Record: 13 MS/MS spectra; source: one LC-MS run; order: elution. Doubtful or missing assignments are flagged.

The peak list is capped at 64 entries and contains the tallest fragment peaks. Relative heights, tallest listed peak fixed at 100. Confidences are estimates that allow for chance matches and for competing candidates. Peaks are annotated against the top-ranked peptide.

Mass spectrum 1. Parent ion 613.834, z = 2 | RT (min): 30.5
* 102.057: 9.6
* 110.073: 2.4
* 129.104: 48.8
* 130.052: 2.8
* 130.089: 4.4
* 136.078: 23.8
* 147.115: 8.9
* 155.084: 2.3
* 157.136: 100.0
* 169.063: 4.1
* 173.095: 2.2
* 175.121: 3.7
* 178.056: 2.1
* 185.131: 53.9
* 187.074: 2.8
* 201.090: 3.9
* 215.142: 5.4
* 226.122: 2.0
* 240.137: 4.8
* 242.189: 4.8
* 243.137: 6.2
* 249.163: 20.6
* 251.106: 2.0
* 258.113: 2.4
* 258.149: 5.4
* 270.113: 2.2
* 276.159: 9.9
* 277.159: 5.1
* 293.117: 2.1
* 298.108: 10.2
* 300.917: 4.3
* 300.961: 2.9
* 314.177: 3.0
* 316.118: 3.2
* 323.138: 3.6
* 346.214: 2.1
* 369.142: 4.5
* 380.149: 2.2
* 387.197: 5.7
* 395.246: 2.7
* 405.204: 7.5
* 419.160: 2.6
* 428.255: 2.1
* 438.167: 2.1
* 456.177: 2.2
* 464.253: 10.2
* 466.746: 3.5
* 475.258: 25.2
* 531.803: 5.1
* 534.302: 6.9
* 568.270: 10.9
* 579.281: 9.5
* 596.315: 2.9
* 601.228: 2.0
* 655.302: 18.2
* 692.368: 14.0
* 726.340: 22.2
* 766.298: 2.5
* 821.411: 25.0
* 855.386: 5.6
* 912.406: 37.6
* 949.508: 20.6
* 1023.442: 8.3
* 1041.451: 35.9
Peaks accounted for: y1 (175.121), y4 (464.253), y5 (579.281), y6 (692.368), y7 (821.411), y8 (949.508), y8++ (475.258), y9++ (531.803), b2 (277.159), b4 (534.302), b8-H2O++ (466.746), a2 (249.163), immonium E (102.057), immonium Y (136.078)
Best match: YLKEIDSTTR as its M+1 isotope
Probability: 0.99

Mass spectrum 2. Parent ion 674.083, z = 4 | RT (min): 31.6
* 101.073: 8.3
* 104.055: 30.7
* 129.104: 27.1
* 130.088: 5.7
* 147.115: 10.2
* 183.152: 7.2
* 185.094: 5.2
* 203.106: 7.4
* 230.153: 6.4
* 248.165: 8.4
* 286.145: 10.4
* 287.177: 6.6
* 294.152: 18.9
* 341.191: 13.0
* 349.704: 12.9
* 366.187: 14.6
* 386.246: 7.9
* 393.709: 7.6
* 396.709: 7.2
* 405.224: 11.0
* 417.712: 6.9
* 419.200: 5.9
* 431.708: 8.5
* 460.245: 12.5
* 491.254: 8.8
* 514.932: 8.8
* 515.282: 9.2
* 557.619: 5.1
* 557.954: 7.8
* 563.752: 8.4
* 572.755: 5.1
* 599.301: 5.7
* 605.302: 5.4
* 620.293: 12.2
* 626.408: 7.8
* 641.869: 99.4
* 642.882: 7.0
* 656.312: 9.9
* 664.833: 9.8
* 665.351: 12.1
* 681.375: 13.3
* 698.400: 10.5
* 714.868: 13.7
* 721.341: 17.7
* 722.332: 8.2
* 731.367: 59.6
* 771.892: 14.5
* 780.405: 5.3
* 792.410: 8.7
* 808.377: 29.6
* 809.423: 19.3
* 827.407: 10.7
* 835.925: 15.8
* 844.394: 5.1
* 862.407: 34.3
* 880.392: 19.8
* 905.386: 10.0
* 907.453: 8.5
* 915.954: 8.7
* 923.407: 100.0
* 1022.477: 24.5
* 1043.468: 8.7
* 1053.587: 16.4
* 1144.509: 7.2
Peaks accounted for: y1 (147.115), y2 (248.165), y4 (491.254), y5 (620.293), y6 (721.341), y7 (808.377), y8 (923.407), y9 (1022.477), y16++ (915.954), b3 (287.177), b4 (386.246), b5 (515.282), b7 (731.367), b7++ (366.187), b8 (862.407), b8++ (431.708), b13++ (714.868), b14++ (771.892), b14+++ (514.932), b15++ (835.925), b15+++ (557.619), y1-H2O (129.104), y1-NH3 (130.088), y2-H2O (230.153), y8-H2O (905.386), y16-NH3++ (907.453), b8-H2O (844.394), b15-NH3++ (827.407), internal PIKNNN (681.375), immonium Q (101.073), immonium M (104.055), b15+++ M+1 (557.954)
Best match: TGKVETDMPIKNNNQVDSTENETK as its M+1 isotope
Probability: 0.99
Protein match: Multidrug ABC transporter ATP-binding protein (CKN69_10305, A0A7Z8CXA4)
Location: 533-556
Species: Carnobacterium divergens

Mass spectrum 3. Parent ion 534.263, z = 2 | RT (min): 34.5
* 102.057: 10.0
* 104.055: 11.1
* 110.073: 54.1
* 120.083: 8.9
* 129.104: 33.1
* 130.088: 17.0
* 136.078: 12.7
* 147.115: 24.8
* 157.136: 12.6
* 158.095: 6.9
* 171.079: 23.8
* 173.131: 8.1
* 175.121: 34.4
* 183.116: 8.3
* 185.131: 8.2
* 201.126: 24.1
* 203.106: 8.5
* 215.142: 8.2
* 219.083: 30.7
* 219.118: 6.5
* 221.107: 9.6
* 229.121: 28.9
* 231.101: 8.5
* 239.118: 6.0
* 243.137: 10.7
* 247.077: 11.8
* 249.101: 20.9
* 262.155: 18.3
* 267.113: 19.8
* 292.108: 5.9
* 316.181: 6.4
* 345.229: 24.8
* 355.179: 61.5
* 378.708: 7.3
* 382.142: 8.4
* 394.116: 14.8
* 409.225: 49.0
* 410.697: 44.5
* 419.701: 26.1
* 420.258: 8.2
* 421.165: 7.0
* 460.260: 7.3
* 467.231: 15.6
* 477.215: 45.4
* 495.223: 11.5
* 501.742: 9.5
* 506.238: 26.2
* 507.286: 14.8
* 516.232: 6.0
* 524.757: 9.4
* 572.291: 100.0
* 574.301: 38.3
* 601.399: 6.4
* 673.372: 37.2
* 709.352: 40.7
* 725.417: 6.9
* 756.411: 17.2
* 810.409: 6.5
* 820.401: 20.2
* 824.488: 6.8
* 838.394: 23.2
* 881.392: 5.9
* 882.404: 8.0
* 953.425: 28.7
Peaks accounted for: y1 (175.121), y2 (262.155), y3 (409.225), y4 (572.291), y5 (709.352), y5++ (355.179), y6 (838.394), y6++ (419.701), y7 (953.425), y7++ (477.215), b2 (229.121), b4 (495.223), y1-NH3 (158.095), y6-H2O++ (410.697), a2 (201.126), a4 (467.231), prec-H2O++ (524.757), internal EH-CO (239.118), internal EH-H2O (249.101), internal EH (267.113), internal DEH (382.142), immonium E (102.057), immonium H (110.073), immonium F (120.083), immonium Y (136.078)
Best match: LDEHYFSR as its M+1 isotope
Probability: 0.99

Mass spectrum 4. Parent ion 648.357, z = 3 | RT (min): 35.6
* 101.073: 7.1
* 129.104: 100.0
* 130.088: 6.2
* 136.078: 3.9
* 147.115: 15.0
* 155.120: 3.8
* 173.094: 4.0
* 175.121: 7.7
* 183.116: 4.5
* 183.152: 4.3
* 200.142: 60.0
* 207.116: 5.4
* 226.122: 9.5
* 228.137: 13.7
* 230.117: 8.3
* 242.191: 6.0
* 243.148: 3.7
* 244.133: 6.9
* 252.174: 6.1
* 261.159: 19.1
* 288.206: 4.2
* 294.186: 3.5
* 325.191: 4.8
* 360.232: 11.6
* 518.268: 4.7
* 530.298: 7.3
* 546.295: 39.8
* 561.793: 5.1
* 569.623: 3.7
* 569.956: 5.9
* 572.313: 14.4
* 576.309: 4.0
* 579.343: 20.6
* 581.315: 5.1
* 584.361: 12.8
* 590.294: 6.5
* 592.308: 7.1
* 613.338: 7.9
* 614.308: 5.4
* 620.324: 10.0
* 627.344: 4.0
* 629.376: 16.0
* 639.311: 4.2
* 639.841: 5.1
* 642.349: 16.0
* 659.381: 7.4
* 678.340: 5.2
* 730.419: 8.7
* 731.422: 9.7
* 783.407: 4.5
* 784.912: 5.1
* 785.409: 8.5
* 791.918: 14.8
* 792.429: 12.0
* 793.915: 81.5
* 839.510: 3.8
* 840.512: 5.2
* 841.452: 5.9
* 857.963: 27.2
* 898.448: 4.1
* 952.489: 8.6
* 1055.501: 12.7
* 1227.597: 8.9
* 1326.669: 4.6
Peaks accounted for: y1 (147.115), y2 (261.159), y3 (360.232), y5 (576.309), y14++ (793.915), y15++ (857.963), y15+++ (572.313), b2 (228.137), b14++ (791.918), b15++ (841.452), y1-H2O (129.104), y1-NH3 (130.088), y2-H2O (243.148), y2-NH3 (244.133), y14-H2O++ (784.912), y14-NH3++ (785.409), b14-NH3++ (783.407), a2 (200.142), prec-NH3+++ (642.349)
Best match: NIKPSERGELEITDVNK as its M+1 isotope
Probability: 0.90
Protein match: Glucose-1-phosphate thymidylyltransferase (rfbA, A0A2R7ZXY9)
Location: 186-202
Species: Carnobacterium divergens

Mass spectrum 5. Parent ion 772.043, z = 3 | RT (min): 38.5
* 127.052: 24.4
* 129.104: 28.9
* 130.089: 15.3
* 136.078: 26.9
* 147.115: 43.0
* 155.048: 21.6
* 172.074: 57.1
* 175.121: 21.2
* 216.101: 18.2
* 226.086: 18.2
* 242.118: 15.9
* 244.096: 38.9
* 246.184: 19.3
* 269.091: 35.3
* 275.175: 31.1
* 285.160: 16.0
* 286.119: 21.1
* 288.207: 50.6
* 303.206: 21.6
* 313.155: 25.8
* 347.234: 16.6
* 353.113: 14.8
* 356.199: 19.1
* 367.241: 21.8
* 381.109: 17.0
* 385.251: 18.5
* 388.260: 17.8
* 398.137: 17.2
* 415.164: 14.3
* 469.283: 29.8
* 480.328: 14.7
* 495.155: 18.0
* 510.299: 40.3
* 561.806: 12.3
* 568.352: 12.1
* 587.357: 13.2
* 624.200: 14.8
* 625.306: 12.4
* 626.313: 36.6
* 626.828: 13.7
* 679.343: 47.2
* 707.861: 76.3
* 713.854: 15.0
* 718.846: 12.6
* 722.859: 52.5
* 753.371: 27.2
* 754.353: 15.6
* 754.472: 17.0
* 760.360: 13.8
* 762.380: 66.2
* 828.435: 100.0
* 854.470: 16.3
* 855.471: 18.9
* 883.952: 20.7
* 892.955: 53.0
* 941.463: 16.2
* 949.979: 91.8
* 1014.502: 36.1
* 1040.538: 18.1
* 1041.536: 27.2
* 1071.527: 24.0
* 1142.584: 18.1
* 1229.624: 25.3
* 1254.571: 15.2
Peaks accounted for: y1 (147.115), y2 (246.184), y3 (347.234), y4 (510.299), y9++ (561.806), y11++ (707.861), y13++ (828.435), y14++ (892.955), y15++ (949.979), y16++ (1014.502), y17++ (1071.527), b2 (172.074), b3 (286.119), b4 (415.164), y1-H2O (129.104), y1-NH3 (130.089), y14-H2O++ (883.952), y15-NH3++ (941.463), b2-NH3 (155.048), b3-NH3 (269.091), b4-NH3 (398.137), internal NE-CO (216.101), internal NE-H2O (226.086), internal NE (244.096), immonium Y (136.078)
Best match: GNNENELQYEQNRVDYTVK as its M+1 isotope
Probability: 0.99

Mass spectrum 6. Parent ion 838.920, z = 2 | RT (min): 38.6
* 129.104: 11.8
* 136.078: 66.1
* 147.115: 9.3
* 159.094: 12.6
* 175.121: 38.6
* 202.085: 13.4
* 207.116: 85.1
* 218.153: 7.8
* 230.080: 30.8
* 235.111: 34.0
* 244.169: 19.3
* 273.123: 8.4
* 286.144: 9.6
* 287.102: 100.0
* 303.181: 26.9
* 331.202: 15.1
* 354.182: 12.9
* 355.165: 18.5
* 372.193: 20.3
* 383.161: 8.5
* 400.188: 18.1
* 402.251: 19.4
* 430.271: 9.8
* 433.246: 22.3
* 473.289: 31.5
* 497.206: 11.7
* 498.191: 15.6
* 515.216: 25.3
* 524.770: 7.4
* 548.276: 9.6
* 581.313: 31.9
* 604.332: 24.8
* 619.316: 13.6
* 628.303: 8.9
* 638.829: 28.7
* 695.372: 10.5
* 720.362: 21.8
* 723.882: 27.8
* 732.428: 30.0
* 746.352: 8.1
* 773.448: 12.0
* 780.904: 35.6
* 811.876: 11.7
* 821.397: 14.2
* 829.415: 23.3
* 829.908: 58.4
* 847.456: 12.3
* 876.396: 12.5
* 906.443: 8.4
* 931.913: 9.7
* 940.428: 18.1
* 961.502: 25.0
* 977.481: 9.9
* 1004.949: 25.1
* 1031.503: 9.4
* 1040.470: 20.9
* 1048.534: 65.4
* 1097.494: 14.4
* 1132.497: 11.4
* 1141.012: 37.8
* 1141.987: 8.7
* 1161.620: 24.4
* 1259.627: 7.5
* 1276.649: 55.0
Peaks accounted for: y1 (175.121), y2 (303.181), y3 (402.251), y4 (473.289), y5 (604.332), y6 (732.428), y7 (847.456), y8 (961.502), y9 (1048.534), y9++ (524.770), y10 (1161.620), y10++ (581.313), y11 (1276.649), y11++ (638.829), y12++ (695.372), y13++ (723.882), y14++ (780.904), b2 (230.080), b3 (287.102), b4 (400.188), b5 (515.216), b6 (628.303), y9-NH3 (1031.503), y11-NH3 (1259.627), b4-NH3 (383.161), b5-H2O (497.206), b5-NH3 (498.191), a2 (202.085), a4 (372.193), prec-H2O++ (829.415), prec-NH3++ (829.908), internal GID (286.144)
Best match: DNGIDLSNDKMAVQR as its M+1 isotope
Probability: 0.99
Protein match: Chaperone protein DnaK (dnaK, A0A7Z8G4H6)
Location: 218-232
Species: Carnobacterium divergens

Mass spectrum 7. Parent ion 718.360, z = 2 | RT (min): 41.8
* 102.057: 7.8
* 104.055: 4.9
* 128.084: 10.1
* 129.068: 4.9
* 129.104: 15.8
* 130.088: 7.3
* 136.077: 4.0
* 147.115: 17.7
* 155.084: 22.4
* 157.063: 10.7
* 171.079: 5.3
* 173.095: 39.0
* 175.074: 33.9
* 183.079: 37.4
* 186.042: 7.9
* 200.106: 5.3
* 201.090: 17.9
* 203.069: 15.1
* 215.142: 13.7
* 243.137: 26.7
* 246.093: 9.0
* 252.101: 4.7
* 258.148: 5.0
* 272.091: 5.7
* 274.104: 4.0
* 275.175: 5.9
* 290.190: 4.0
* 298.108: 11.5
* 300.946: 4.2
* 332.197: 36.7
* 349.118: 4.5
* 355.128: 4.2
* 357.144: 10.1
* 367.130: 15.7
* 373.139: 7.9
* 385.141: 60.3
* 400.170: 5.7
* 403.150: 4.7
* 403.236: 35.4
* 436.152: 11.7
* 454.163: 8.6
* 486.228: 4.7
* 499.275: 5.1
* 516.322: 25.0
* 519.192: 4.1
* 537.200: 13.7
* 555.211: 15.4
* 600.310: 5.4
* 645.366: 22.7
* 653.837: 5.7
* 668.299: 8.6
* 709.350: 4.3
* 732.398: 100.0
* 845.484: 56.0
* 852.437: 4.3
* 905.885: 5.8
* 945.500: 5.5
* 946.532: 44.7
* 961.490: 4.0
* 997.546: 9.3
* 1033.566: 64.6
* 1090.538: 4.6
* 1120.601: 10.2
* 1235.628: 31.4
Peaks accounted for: y1 (147.115), y2 (275.175), y3 (332.197), y4 (403.236), y5 (516.322), y6 (645.366), y7 (732.398), y8 (845.484), y9 (946.532), y10 (1033.566), y11 (1120.601), y12 (1235.628), y13++ (653.837), b2 (201.090), b4 (403.150), y1-H2O (129.104), y1-NH3 (130.088), y2-NH3 (258.148), b2-H2O (183.079), b3-H2O (298.108), b4-H2O (385.141), a1 (102.057), a2 (173.095), prec-H2O++ (709.350), internal AG (129.068), internal SS-H2O (157.063), internal SS (175.074), internal N[Deamidated]S (203.069), internal TL (215.142), internal EL (243.137)
Best match: EAN[Deamidated]SSTLSELAGQK
Probability: 0.99
Protein match: Large ribosomal subunit protein bL9 (rplI, A0AAW8REQ6)
Location: 38-51
Species: Carnobacterium divergens

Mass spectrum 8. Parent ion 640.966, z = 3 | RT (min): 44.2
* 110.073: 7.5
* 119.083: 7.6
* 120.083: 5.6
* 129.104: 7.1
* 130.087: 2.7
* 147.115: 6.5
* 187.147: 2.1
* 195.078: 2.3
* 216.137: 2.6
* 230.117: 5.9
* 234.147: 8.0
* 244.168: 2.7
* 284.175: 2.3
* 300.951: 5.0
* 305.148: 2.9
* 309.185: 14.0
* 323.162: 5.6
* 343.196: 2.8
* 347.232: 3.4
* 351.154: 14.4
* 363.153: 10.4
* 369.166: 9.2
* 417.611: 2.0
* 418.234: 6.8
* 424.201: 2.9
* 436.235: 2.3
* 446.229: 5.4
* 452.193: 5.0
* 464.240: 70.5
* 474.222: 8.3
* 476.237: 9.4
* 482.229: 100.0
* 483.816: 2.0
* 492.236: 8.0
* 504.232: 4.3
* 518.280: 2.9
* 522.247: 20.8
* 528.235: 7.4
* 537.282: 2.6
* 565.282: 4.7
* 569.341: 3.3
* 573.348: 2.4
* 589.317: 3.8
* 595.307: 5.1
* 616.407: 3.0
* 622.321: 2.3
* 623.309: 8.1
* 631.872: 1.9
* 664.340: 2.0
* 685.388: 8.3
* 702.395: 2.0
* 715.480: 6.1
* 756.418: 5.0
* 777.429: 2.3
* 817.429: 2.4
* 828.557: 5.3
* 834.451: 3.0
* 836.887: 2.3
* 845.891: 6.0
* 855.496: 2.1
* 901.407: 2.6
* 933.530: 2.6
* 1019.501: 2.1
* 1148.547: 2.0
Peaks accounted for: y1 (147.115), y2 (284.175), y4 (518.280), y5 (589.317), y6 (702.395), y7 (817.429), y9 (1019.501), y10 (1148.547), y14++ (845.891), b2 (230.117), y1-H2O (129.104), y1-NH3 (130.087), y6-NH3++ (343.196), y14-H2O++ (836.887), y15-NH3++ (901.407), immonium H (110.073), immonium F (120.083)
Best match: TQEEFHEAMDLASFHK as its M+1 isotope
Probability: 0.90
Protein match: 2-succinyl-5-enolpyruvyl-6-hydroxy-3-cyclohexene-1-carboxylate synthase (menD, A0A7Z8CZF7)
Location: 530-545
Species: Carnobacterium divergens

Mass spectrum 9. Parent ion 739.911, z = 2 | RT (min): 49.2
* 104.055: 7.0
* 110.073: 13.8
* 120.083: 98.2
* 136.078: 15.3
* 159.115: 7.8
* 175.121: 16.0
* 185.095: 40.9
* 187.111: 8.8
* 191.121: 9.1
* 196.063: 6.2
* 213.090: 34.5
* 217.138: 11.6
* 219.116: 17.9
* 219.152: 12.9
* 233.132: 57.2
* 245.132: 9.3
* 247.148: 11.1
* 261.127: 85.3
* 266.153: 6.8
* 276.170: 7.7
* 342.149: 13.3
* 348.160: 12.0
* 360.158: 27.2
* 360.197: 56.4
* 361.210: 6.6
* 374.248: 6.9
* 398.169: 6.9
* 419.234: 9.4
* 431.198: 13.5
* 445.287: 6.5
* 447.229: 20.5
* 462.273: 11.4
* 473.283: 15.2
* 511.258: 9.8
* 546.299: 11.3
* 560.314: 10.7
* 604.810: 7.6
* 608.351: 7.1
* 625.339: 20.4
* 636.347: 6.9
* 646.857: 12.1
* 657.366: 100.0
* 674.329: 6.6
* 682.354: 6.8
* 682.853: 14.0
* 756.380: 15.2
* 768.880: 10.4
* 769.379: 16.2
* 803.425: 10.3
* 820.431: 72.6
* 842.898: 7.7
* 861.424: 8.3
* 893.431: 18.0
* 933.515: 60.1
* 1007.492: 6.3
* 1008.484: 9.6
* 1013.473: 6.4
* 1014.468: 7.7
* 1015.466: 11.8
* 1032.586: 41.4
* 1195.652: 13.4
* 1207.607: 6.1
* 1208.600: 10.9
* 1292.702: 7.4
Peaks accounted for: none made
Best match: no reliable match

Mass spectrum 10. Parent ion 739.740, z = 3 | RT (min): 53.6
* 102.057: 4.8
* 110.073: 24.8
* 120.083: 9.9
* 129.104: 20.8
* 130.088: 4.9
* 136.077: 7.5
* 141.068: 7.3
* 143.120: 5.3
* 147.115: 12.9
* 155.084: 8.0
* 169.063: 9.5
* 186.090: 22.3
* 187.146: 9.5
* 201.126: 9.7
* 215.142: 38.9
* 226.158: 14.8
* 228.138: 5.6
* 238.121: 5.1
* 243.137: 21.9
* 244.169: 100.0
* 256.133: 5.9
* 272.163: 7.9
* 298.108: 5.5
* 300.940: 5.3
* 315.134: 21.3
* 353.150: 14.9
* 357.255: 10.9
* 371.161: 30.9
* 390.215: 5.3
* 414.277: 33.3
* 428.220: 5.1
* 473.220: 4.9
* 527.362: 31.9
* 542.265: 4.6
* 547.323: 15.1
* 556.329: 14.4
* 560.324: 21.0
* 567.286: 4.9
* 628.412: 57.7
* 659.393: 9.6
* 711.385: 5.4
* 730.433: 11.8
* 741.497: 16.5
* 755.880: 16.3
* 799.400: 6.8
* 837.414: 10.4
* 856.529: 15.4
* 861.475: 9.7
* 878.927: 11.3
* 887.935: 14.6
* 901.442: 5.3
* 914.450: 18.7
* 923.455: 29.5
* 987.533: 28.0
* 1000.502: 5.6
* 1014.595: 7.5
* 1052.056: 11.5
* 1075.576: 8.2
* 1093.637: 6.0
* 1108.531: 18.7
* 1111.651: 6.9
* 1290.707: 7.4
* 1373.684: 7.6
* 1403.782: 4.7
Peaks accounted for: y3 (390.215), y5 (560.324), y6 (659.393), y7 (730.433), y8 (861.475), y10 (1075.576), y12 (1290.707), y13 (1403.782), y19++ (987.533), y20++ (1052.056), b2 (243.137), a2 (215.142), a3 (272.163), immonium E (102.057)
Best match: IEGGDELVLSKDVMAVGISQR as its M+1 isotope
Probability: 0.99
Protein match: Arginine deiminase (arcA, A0AAW8RAT9)
Location: 217-237
Species: Carnobacterium divergens

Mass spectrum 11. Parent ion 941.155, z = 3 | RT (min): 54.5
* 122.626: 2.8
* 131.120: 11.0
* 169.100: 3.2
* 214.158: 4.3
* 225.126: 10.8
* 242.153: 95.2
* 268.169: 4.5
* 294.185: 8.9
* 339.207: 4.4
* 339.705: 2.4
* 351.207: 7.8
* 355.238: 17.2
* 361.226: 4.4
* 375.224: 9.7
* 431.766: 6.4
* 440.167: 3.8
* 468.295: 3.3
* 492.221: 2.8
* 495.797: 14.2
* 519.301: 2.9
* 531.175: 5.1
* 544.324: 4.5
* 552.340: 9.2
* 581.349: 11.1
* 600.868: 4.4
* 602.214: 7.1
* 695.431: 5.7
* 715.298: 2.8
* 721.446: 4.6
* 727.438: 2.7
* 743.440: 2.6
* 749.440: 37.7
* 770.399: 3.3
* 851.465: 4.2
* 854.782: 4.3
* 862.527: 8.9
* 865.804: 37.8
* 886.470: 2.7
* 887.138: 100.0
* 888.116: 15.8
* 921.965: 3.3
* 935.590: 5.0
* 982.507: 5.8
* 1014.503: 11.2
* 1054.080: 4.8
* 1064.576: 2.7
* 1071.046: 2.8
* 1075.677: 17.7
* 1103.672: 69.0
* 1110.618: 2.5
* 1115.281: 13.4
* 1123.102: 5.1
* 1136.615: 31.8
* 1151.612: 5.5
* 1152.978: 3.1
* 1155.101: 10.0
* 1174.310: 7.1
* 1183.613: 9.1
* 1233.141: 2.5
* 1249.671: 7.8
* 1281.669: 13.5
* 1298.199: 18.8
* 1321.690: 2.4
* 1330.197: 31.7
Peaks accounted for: y7 (743.440), y10 (1064.576), y19++ (1054.080), y20++ (1110.618), b5 (531.175), b6 (602.214), b7 (715.298)
Best match: C[Pyro-carbamidomethyl]IGC[Carbamidomethyl]GAIIQTTDKDKLGYTPVSALEK
Probability: 0.35
Could also be: other [0.65]

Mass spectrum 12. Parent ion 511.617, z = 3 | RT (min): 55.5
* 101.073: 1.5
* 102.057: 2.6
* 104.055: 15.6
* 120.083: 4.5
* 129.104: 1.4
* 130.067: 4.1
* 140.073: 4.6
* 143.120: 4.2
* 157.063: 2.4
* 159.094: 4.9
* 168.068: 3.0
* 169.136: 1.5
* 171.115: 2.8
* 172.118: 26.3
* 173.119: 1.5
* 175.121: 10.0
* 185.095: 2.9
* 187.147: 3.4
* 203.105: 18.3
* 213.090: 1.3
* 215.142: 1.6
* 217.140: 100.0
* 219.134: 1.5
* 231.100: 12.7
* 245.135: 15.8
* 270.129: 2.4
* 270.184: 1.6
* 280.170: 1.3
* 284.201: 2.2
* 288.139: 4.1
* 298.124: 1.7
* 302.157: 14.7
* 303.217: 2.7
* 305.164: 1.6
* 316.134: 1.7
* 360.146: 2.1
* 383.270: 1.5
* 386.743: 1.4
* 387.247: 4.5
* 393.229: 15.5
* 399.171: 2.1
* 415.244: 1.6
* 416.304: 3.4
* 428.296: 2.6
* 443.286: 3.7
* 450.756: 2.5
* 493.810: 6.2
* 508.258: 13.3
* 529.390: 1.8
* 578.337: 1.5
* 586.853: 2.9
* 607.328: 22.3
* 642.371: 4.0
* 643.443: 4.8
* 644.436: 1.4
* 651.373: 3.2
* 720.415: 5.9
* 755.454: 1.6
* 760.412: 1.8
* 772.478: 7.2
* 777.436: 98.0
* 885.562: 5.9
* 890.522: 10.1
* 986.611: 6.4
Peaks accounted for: y1 (175.121), y2 (303.217), y3 (416.304), y4 (529.390), y6 (772.478), y6++ (386.743), y7 (885.562), y7++ (443.286), y8 (986.611), y8++ (493.810), y9++ (586.853), y10++ (651.373), b2 (231.100), b3 (360.146), y6-NH3 (755.454), y9-NH3++ (578.337), y10-H2O++ (642.371), b2-H2O (213.090), a2 (203.105), immonium E (102.057), immonium W (159.094), y6++ M+1 (387.247)
Best match: TEEWTLENLLKR as its M+1 isotope
Probability: 0.99
Protein match: DnaD domain protein (MX635_07460, A0AAW8RA45)
Location: 340-351
Species: Carnobacterium divergens

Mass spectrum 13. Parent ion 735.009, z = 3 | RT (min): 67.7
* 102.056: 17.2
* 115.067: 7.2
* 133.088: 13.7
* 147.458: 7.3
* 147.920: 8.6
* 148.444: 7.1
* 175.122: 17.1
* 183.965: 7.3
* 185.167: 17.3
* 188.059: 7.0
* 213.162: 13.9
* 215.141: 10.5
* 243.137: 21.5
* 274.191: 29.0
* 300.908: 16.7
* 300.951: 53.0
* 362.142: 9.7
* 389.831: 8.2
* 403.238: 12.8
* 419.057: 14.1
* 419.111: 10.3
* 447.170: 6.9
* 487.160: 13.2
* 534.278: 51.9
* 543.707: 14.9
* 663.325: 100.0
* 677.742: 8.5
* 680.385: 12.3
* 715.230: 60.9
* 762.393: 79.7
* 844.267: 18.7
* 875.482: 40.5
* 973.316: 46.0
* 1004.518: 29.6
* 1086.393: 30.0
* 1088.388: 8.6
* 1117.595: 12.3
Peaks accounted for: y1 (175.122), y2 (274.191), y3 (403.238), y4 (534.278), y5 (663.325), y6 (762.393), y7 (875.482), y8 (1004.518), y9 (1117.595), y11++ (680.385), b3 (362.142), b6 (715.230), b7 (844.267), b8 (973.316), b9 (1086.393), internal LV-CO (185.167), internal LV (213.162), internal EL-CO (215.141), internal EL (243.137), immonium E (102.056)
Best match: VDM[Oxidation]VDDEELLELVEMEVR + an aluminium ion in place of three protons (+23.958 Da) (site open)
Probability: 0.90

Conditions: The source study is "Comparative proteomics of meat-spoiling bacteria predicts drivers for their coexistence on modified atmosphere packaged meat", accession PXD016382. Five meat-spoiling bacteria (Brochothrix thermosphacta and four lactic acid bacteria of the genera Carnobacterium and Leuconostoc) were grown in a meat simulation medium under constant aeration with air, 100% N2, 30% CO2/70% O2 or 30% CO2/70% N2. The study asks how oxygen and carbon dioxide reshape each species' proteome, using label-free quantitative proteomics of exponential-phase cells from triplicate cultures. The proteins underwent trypsin digestion. MS2 spectra: HCD, acquired on Q Exactive HF-X.